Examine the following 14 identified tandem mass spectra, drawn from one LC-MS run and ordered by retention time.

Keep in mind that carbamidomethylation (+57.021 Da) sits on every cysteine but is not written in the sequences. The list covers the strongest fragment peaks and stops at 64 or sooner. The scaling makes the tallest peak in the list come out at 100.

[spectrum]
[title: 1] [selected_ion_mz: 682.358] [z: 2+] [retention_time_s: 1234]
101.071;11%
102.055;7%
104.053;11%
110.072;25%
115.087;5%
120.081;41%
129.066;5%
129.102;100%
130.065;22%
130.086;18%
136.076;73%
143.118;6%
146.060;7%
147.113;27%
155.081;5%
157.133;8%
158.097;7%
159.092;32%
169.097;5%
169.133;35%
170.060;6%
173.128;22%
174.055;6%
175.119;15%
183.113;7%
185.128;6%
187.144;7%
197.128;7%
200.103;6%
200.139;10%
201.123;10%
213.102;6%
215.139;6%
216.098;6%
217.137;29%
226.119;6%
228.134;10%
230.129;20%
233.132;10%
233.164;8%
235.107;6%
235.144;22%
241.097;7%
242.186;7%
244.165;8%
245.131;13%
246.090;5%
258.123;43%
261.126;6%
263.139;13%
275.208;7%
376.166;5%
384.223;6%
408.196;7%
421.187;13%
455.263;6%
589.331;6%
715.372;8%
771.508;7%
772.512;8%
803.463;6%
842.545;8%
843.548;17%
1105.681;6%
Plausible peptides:
* IMMNATLNSGAIK | strong, 90%
Peak annotations: y1 at 147.113 | y6 at 589.331 | y8 at 803.463 | b2 at 245.131 | y1-H2O at 129.102 | y1-NH3 at 130.086 | y2-H2O at 242.186 | a2 at 217.137 | Imm-M at 104.053

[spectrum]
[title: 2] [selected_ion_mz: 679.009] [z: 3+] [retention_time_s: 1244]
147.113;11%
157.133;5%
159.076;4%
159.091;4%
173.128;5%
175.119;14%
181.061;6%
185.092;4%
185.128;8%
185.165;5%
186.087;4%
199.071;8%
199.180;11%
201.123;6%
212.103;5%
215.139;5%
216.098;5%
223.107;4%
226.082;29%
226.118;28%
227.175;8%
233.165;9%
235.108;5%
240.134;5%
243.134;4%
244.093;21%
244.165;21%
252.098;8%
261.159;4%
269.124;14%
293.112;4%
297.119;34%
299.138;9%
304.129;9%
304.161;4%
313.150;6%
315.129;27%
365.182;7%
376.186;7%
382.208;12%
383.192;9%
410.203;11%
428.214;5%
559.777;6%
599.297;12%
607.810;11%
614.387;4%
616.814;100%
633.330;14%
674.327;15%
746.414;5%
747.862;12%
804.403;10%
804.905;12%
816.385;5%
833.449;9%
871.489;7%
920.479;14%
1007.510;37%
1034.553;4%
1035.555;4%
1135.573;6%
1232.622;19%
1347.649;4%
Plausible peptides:
* ENALLFDPQSSSISNKER | very strong, 99%
Peak annotations: y1 at 175.119 | y2 at 304.161 | y5 at 633.330 | y6 at 746.414 | y7 at 833.449 | y8 at 920.479 | y9 at 1007.510 | y10 at 1135.573 | y11 at 1232.622 | y11²⁺ at 616.814 | y12 at 1347.649 | y12²⁺ at 674.327 | y13²⁺ at 747.862 | y14²⁺ at 804.403 | b2 at 244.093 | b3 at 315.129 | b4 at 428.214 | y10-NH3²⁺ at 559.777 | y11-H2O²⁺ at 607.810 | b2-H2O at 226.082 | b3-H2O at 297.119 | b4-H2O at 410.203 | a2 at 216.098 | internal AL-CO at 157.133 | internal SI-CO at 173.128 | internal AL at 185.128 | internal NA at 186.087 | internal LL-CO at 199.180 | internal SI at 201.123 | internal PQ at 226.118 | internal LL at 227.175 | internal LF-CO at 233.165 | internal LF at 261.159 | internal PQS at 313.150 | internal LFD at 376.186 | y14²⁺ 13C at 804.905

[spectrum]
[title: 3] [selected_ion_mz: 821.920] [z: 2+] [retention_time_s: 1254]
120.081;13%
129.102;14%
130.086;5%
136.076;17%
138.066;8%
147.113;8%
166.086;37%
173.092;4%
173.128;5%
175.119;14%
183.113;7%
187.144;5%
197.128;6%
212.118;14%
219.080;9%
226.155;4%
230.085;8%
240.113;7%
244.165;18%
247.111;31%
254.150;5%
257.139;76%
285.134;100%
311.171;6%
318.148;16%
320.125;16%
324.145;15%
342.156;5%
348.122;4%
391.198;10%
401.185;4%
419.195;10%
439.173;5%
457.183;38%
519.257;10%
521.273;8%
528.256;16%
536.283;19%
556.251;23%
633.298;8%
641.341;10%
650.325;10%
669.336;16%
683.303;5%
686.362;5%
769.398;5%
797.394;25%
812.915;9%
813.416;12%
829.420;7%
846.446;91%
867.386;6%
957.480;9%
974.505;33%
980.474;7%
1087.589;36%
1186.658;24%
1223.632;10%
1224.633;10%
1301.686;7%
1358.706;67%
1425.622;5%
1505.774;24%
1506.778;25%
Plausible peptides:
* HFGDVLQPVNPTYR | very strong, 99%
Peak annotations: y1 at 175.119 | y4 at 536.283 | y5 at 650.325 | y7 at 846.446 | y8 at 974.505 | y9 at 1087.589 | y10 at 1186.658 | y11 at 1301.686 | y12 at 1358.706 | y13 at 1505.774 | b2 at 285.134 | b3 at 342.156 | b4 at 457.183 | b5 at 556.251 | b6 at 669.336 | b7 at 797.394 | y4-NH3 at 519.257 | y5-NH3 at 633.298 | y7-NH3 at 829.420 | y8-NH3 at 957.480 | b3-H2O at 324.145 | b4-H2O at 439.173 | a2 at 257.139 | a5 at 528.256 | a6 at 641.341 | a7 at 769.398 | p-H2O²⁺ at 812.915 | internal PV at 197.128 | internal PVN at 311.171 | internal FGD at 320.125 | internal FGDV at 419.195 | Imm-F at 120.081 | Imm-Y at 136.076 | p-H2O²⁺ 13C at 813.416 | y13 13C at 1506.778

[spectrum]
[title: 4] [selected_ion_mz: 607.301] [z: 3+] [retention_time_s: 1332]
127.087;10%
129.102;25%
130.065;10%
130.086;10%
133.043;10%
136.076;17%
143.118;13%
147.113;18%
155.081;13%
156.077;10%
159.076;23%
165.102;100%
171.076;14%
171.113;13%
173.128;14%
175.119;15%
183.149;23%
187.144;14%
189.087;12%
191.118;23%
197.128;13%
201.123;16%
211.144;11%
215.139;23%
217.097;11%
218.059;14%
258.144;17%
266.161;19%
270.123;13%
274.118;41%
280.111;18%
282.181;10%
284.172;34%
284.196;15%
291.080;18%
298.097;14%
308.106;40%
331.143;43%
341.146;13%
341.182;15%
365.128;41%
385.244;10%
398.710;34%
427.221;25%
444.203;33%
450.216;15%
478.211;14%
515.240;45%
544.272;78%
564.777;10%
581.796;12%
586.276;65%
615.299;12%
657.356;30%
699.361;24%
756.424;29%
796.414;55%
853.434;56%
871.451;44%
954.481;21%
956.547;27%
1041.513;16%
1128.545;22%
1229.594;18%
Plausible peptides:
* FCGLLTSSTGPLAACHK | very strong, 99%
Peak annotations: y1 at 147.113 | y2 at 284.172 | y3 at 444.203 | y4 at 515.240 | y5 at 586.276 | y6 at 699.361 | y7 at 796.414 | y7²⁺ at 398.710 | y8 at 853.434 | y8²⁺ at 427.221 | y9 at 954.481 | y10 at 1041.513 | y11 at 1128.545 | y11²⁺ at 564.777 | y12 at 1229.594 | y12²⁺ at 615.299 | b2 at 308.106 | b3 at 365.128 | b4 at 478.211 | y1-H2O at 129.102 | y1-NH3 at 130.086 | y2-H2O at 266.161 | a2 at 280.111 | a4 at 450.216 | internal GP-CO at 127.087 | internal GL-CO at 143.118 | internal GP at 155.081 | internal TG at 159.076 | internal TS-H2O at 171.076 | internal GL at 171.113 | internal PL-CO at 183.149 | internal LT-CO at 187.144 | internal TS at 189.087 | internal LT-H2O at 197.128 | internal PL at 211.144 | internal LT at 215.139 | internal CG at 218.059 | internal PLA at 282.181 | internal GLL at 284.196 | internal CH at 298.097 | internal CGL at 331.143 | internal GLLT at 385.244 | Imm-C(cam) at 133.043

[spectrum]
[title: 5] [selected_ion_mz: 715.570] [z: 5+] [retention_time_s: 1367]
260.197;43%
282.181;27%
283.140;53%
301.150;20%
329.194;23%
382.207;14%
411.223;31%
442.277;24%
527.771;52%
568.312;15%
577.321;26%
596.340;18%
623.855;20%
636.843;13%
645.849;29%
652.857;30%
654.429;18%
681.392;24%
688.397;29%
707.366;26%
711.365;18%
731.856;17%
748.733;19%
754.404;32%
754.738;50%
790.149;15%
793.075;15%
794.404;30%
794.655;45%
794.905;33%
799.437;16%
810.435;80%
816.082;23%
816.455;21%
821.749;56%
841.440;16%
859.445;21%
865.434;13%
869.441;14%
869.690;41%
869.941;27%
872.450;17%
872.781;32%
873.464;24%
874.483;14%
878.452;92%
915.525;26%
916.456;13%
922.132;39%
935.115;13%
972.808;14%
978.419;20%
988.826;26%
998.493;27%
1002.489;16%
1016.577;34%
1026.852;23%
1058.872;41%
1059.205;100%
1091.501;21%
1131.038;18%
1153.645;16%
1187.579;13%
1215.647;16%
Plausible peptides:
* VDGKPLAEMGLSDERWEEIKHHTVQGGSNIIK | strong, 90%
Peak annotations: y2 at 260.197 | y7 at 688.397 | y8 at 816.455 | y9 at 915.525 | y10 at 1016.577 | y11²⁺ at 577.321 | y12²⁺ at 645.849 | y19³⁺ at 754.404 | y21³⁺ at 821.749 | y22³⁺ at 859.445 | y23³⁺ at 878.452 | y24³⁺ at 922.132 | y26³⁺ at 988.826 | y28³⁺ at 1058.872 | b7 at 681.392 | b8 at 810.435 | b10 at 998.493 | y8-NH3 at 799.437 | y11-H2O²⁺ at 568.312 | y12-H2O²⁺ at 636.843 | b4-H2O at 382.207 | internal PLA at 282.181 | internal DGK at 301.150 | internal PLAE at 411.223 | y19³⁺ 13C at 754.738 | y28³⁺ 13C at 1059.205

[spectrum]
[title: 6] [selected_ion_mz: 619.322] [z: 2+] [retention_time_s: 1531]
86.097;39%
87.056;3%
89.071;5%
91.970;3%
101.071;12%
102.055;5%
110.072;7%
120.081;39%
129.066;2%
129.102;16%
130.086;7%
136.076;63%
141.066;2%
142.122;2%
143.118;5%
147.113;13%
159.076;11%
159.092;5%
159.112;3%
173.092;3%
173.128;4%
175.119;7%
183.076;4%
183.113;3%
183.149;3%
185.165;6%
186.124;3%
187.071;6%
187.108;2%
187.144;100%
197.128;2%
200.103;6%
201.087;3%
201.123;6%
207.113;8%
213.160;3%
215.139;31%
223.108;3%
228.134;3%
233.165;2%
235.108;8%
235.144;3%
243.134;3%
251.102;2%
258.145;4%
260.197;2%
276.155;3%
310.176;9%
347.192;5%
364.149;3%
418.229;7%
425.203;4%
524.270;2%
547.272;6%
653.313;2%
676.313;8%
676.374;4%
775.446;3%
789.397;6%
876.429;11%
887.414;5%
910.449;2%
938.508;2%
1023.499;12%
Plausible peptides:
* TLFSIEEAAEK | very strong, 99%
Peak annotations: y1 at 147.113 | y2 at 276.155 | y3 at 347.192 | y4 at 418.229 | y5 at 547.272 | y6 at 676.313 | y7 at 789.397 | y8 at 876.429 | y9 at 1023.499 | b2 at 215.139 | y1-H2O at 129.102 | y1-NH3 at 130.086 | y2-H2O at 258.145 | b2-H2O at 197.128 | a2 at 187.144 | internal EA-CO at 173.092 | internal SI-CO at 173.128 | internal EA-H2O at 183.076 | internal SI-H2O at 183.113 | internal EA at 201.087 | internal SI at 201.123 | internal FS-CO at 207.113 | internal FS at 235.108 | internal IE at 243.134 | Imm-L/I at 86.097 | Imm-E at 102.055 | Imm-F at 120.081

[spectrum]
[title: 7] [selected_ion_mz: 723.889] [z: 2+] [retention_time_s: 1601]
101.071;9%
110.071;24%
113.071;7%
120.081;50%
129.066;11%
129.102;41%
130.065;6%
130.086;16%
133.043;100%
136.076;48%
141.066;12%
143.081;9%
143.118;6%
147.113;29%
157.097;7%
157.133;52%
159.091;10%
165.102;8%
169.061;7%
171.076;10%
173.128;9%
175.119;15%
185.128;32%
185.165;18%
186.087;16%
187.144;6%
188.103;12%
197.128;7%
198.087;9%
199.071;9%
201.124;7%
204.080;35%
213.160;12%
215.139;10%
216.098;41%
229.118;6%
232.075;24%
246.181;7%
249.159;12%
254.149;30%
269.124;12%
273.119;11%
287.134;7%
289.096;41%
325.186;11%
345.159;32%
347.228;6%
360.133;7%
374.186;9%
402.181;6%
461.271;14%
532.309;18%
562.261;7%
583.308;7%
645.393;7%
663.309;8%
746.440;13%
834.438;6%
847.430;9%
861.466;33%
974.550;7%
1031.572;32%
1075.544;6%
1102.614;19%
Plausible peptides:
* ALCAGIDTLANTVK | very strong, 99%
Peak annotations: y1 at 147.113 | y2 at 246.181 | y3 at 347.228 | y4 at 461.271 | y5 at 532.309 | y6 at 645.393 | y7 at 746.440 | y8 at 861.466 | y9 at 974.550 | y10 at 1031.572 | y11 at 1102.614 | b2 at 185.128 | b3 at 345.159 | y1-H2O at 129.102 | y1-NH3 at 130.086 | a2 at 157.133 | internal ANT-H2O at 269.124 | internal ANT at 287.134 | internal CAG at 289.096 | internal LCAG at 402.181 | Imm-C(cam) at 133.043

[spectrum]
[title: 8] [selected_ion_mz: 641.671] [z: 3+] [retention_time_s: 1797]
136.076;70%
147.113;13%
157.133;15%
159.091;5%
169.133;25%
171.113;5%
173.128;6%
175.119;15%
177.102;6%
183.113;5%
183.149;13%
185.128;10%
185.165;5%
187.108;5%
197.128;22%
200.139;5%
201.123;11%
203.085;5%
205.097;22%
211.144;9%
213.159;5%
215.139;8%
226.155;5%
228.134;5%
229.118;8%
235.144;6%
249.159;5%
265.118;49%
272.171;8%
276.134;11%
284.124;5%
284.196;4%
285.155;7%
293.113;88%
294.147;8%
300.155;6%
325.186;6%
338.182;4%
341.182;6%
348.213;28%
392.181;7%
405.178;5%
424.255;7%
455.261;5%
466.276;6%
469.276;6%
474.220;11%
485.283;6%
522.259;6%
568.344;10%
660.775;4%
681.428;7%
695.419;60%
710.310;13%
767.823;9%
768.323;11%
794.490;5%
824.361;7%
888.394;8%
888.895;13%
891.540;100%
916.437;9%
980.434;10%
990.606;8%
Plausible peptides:
* LAGGVAVLYVGANSEVEM[Oxidation]K | strong, 90%
Peak annotations: y1 at 147.113 | y2 at 294.147 | y4 at 522.259 | y9 at 980.434 | b2 at 185.128 | b6 at 469.276 | b7 at 568.344 | b8 at 681.428 | y3-H2O at 405.178 | y9-CH4SO at 916.437 | a2 at 157.133 | Imm-Y at 136.076

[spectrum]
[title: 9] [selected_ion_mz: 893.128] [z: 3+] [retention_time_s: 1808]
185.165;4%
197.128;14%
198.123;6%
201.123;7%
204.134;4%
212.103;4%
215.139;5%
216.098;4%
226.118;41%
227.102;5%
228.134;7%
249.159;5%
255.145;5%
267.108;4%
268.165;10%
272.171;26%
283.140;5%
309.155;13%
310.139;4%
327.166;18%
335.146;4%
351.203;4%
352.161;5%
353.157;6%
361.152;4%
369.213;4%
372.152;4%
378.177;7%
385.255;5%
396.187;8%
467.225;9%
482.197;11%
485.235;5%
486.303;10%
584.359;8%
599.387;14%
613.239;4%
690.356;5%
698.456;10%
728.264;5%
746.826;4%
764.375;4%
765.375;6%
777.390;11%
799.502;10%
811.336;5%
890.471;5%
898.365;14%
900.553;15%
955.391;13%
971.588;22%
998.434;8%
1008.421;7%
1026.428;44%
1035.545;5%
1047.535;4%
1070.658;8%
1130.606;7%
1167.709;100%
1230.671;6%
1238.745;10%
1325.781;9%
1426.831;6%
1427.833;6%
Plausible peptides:
* SQHEMDGLGAPQTSAPVATTVITIPR | very strong, 99%
Peak annotations: y2 at 272.171 | y3 at 385.255 | y4 at 486.303 | y5 at 599.387 | y6 at 698.456 | y7 at 799.502 | y8 at 900.553 | y9 at 971.588 | y10 at 1070.658 | y11 at 1167.709 | y11²⁺ at 584.359 | y12 at 1238.745 | y13 at 1325.781 | y14 at 1426.831 | b2 at 216.098 | b3 at 353.157 | b4 at 482.197 | b5 at 613.239 | b6 at 728.264 | b8 at 898.365 | b9 at 955.391 | b10 at 1026.428 | y2-NH3 at 255.145 | b3-H2O at 335.146 | b10-H2O at 1008.421 | b15-H2O²⁺ at 746.826 | a10 at 998.434 | internal PV at 197.128 | internal PQ-CO at 198.123 | internal TV at 201.123 | internal IT at 215.139 | internal PQ at 226.118 | internal GLG at 228.134 | internal HE at 267.108 | internal APV at 268.165 | internal PQT-H2O at 309.155 | internal PQT at 327.166 | internal PVAT at 369.213 | internal PQTSA at 485.235 | y14 13C at 1427.833

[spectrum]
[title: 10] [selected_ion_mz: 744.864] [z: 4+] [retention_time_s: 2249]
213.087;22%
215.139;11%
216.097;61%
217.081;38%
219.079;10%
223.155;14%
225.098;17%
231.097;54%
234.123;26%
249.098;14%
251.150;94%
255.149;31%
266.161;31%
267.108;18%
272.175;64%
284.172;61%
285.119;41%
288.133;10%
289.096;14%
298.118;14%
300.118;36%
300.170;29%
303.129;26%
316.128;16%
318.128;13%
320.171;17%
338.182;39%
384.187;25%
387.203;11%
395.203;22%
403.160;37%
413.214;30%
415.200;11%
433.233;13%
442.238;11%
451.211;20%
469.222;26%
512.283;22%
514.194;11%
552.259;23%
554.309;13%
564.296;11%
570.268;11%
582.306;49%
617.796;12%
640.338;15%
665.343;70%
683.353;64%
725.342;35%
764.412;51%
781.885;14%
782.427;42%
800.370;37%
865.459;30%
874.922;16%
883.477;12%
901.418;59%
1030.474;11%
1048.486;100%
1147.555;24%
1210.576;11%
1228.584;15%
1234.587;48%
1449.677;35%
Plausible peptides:
* LHSMLTVTESEWLSQSVFTCQVEHK | very strong, 99%
Peak annotations: y2 at 284.172 | y3 at 413.214 | y4 at 512.283 | y5 at 640.338 | y6 at 800.370 | y7 at 901.418 | y7²⁺ at 451.211 | y8 at 1048.486 | y9 at 1147.555 | y10 at 1234.587 | y10²⁺ at 617.796 | y12 at 1449.677 | y12²⁺ at 725.342 | y13²⁺ at 781.885 | y14²⁺ at 874.922 | b2 at 251.150 | b3 at 338.182 | b4 at 469.222 | b5 at 582.306 | b6 at 683.353 | b7 at 782.427 | b8 at 883.477 | b8²⁺ at 442.238 | b11 at 1228.584 | y2-H2O at 266.161 | y3-H2O at 395.203 | y8-H2O at 1030.474 | b3-H2O at 320.171 | b5-H2O at 564.296 | b6-H2O at 665.343 | b7-H2O at 764.412 | b8-H2O at 865.459 | b8-H2O²⁺ at 433.233 | b11-H2O at 1210.576 | a2 at 223.155 | a5 at 554.309 | internal TE-H2O at 213.087 | internal LT at 215.139 | internal SQ at 216.097 | internal ES at 217.081 | internal SM at 219.079 | internal HS at 225.098 | internal TE at 231.097 | internal EH-H2O at 249.098 | internal EH at 267.108 | internal WL-CO at 272.175 | internal SQS-H2O at 285.119 | internal EW-CO at 288.133 | internal CQ at 289.096 | internal EW-H2O at 298.118 | internal TES-H2O at 300.118 | internal WL at 300.170 | internal SQS at 303.129 | internal EW at 316.128 | internal TES at 318.128 | internal WLS at 387.203 | internal SEW at 403.160

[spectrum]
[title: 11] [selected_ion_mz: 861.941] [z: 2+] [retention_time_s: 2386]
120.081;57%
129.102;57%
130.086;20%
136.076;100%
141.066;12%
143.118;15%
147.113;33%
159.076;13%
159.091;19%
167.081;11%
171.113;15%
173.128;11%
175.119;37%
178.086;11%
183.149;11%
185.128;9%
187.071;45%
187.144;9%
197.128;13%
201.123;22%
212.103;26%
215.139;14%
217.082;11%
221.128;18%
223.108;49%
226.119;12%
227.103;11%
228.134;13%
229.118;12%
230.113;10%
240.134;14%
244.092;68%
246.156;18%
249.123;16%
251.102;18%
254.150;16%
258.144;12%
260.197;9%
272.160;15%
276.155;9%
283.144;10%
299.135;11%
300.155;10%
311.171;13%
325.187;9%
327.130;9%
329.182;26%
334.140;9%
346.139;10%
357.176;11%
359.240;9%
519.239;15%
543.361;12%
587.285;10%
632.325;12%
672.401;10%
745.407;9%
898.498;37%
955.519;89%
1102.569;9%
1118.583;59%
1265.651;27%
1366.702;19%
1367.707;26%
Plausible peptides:
* GEGLTFYGPEEALIAR | very strong, 99%
Peak annotations: y1 at 175.119 | y2 at 246.156 | y3 at 359.240 | y5 at 543.361 | y6 at 672.401 | y8 at 898.498 | y9 at 955.519 | y10 at 1118.583 | y11 at 1265.651 | y12 at 1366.702 | b2 at 187.071 | b3 at 244.092 | b4 at 357.176 | b6-H2O at 587.285 | a2 at 159.076 | a4 at 329.182 | internal GL-CO at 143.118 | internal GL at 171.113 | internal AL at 185.128 | internal LT-CO at 187.144 | internal LT-H2O at 197.128 | internal LT at 215.139 | internal TF-CO at 221.128 | internal PE at 227.103 | internal TF at 249.123 | internal GLT-H2O at 254.150 | internal GLT at 272.160 | internal EGL at 300.155 | Imm-F at 120.081 | Imm-Y at 136.076 | y12 13C at 1367.707

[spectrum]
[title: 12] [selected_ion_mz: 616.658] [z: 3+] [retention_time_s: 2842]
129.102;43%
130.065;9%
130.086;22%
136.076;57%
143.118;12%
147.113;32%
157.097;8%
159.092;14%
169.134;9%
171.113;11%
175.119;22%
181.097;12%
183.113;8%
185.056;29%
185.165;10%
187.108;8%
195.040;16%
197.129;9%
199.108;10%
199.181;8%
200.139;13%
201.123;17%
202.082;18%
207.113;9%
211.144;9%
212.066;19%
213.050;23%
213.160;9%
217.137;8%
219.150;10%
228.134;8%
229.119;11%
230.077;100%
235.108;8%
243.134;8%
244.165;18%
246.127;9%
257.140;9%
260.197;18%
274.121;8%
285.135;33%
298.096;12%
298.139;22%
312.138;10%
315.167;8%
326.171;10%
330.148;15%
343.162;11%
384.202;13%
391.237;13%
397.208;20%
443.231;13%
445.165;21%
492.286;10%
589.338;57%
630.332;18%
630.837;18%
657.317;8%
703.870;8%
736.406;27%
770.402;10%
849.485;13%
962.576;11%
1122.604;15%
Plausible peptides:
* DNIVFHCIIFPTMLK | very strong, 99%
Peak annotations: y1 at 147.113 | y2 at 260.197 | y3 at 391.237 | y4 at 492.286 | y5 at 589.338 | y6 at 736.406 | y7 at 849.485 | y8 at 962.576 | y9 at 1122.604 | y10²⁺ at 630.332 | y11²⁺ at 703.870 | b2 at 230.077 | b3 at 343.162 | y1-H2O at 129.102 | y1-NH3 at 130.086 | b2-H2O at 212.066 | b2-NH3 at 213.050 | a2 at 202.082 | a3 at 315.167 | internal PTM-H2O at 312.138 | internal PTM at 330.148 | internal VFH at 384.202 | internal PTML at 443.231 | internal FHC at 445.165 | y10²⁺ 13C at 630.837

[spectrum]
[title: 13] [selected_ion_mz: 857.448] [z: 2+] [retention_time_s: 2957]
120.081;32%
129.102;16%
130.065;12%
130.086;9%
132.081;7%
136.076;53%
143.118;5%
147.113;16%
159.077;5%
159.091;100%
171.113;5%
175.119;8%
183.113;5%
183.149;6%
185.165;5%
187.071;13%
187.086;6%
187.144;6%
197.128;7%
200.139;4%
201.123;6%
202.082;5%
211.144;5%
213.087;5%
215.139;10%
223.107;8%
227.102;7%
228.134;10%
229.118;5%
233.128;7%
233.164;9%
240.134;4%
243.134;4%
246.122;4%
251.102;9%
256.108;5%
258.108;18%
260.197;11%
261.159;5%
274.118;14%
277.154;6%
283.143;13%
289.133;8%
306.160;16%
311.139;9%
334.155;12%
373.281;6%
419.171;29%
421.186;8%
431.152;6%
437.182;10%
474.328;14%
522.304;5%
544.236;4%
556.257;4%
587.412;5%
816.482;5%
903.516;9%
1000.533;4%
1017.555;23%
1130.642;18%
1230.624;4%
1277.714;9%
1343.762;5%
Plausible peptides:
* YSWFINSNDITLLK | very strong, 99%
Peak annotations: y1 at 147.113 | y2 at 260.197 | y3 at 373.281 | y4 at 474.328 | y5 at 587.412 | y7 at 816.482 | y8 at 903.516 | y9 at 1017.555 | y10 at 1130.642 | y11 at 1277.714 | b2 at 251.102 | b3 at 437.182 | y1-H2O at 129.102 | y1-NH3 at 130.086 | y9-NH3 at 1000.533 | b3-H2O at 419.171 | a2 at 223.107 | internal IT-CO at 187.144 | internal IT-H2O at 197.128 | internal IN-CO at 200.139 | internal DI-CO at 201.123 | internal NS at 202.082 | internal IT at 215.139 | internal IN at 228.134 | internal DI at 229.118 | internal FI-CO at 233.164 | internal SW-CO at 246.122 | internal SW-H2O at 256.108 | internal FI at 261.159 | internal SW at 274.118 | internal WF-CO at 306.160 | internal WF at 334.155 | internal SWF at 421.186 | internal NSND at 431.152 | Imm-F at 120.081 | Imm-Y at 136.076 | Imm-W at 159.091

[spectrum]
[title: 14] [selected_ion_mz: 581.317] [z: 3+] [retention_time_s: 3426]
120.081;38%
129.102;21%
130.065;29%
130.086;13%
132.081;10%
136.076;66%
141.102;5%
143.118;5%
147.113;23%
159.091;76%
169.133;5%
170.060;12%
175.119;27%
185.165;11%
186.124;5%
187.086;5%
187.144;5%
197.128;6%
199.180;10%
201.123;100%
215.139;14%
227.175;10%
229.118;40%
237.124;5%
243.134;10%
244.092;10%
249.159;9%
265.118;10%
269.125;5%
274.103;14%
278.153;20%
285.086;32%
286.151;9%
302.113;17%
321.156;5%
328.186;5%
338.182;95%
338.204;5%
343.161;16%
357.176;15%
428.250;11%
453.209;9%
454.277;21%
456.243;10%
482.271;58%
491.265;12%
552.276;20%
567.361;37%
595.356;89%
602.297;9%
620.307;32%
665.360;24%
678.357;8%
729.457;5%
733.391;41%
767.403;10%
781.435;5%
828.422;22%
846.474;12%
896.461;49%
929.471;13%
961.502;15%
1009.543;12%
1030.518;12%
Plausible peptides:
* REPVIWDILENVMK | very strong, 99%
Peak annotations: y1 at 147.113 | y2 at 278.153 | y4 at 491.265 | y5 at 620.307 | y6 at 733.391 | y7 at 846.474 | y8 at 961.502 | b2 at 286.151 | b4 at 482.271 | b5 at 595.356 | b6 at 781.435 | b7 at 896.461 | b8 at 1009.543 | y1-H2O at 129.102 | y1-NH3 at 130.086 | y5-H2O at 602.297 | b2-NH3 at 269.125 | a4 at 454.277 | a5 at 567.361 | internal ENV at 343.161 | internal LEN at 357.176 | internal LENV at 456.243 | Imm-W at 159.091

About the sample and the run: Proteins were proteolysed with trypsin. Data were collected with HCD fragmentation on Q Exactive.